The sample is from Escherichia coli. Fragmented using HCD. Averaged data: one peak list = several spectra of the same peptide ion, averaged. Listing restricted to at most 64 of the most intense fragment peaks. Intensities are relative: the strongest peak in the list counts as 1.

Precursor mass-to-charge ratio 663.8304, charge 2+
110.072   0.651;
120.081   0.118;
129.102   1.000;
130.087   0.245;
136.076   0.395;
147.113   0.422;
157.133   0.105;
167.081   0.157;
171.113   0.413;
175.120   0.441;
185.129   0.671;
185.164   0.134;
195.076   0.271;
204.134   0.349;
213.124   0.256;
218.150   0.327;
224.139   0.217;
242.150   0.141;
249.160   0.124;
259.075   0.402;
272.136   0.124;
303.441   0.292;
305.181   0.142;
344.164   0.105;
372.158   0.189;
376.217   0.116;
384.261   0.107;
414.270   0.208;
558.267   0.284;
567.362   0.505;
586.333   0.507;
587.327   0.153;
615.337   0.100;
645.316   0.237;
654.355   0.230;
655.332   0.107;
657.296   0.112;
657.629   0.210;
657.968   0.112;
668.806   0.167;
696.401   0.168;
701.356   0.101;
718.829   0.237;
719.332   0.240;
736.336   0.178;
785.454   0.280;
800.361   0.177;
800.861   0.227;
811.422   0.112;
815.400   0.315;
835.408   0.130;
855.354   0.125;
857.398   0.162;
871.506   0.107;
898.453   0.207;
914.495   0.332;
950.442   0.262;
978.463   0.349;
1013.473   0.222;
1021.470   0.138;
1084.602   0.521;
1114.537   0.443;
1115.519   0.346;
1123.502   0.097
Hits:
- [+42.0106]-AVTDSDEPPVVR	very high
Modified residues: acetylation on the N-terminus
Calculated mass: 1325.6463 Da
Share of listed intensity explained: 19%
Interpreted peaks: 185.129 a2, 567.362 y5, 1114.537 y10, 175.120 y1, 213.124 b2, 1013.473 y9, 898.453 y8, 696.401 y6, 811.422 y7, 655.332 prec-NH3++